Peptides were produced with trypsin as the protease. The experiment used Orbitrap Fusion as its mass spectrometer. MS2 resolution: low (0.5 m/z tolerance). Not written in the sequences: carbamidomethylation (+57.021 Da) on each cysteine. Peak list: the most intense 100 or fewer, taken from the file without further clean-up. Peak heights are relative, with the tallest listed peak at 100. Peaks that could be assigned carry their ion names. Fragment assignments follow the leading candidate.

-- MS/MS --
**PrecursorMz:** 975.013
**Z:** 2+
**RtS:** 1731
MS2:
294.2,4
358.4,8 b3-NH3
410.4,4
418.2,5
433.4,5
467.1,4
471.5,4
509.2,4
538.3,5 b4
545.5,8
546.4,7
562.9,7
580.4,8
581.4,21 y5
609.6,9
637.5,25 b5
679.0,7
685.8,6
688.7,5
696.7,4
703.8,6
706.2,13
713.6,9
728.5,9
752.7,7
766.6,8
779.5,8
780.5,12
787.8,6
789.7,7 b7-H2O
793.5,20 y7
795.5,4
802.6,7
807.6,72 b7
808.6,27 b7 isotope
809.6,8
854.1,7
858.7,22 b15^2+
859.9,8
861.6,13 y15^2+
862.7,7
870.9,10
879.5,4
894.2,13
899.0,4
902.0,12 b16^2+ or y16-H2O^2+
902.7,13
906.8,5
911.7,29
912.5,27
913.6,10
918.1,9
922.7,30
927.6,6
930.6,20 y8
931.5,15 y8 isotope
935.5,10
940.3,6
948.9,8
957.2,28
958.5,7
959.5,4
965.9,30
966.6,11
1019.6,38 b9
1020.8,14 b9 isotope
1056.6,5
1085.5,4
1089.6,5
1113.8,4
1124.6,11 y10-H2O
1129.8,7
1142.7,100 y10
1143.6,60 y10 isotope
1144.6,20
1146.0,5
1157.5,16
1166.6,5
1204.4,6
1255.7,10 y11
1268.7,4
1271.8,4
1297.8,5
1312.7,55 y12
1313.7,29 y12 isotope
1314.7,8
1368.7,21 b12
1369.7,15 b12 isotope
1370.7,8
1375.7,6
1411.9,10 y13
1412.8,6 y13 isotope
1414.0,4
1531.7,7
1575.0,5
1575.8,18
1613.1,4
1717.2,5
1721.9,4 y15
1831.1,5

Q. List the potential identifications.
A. KVFYVGLPDHPDYALSK
Est. probability: 0.99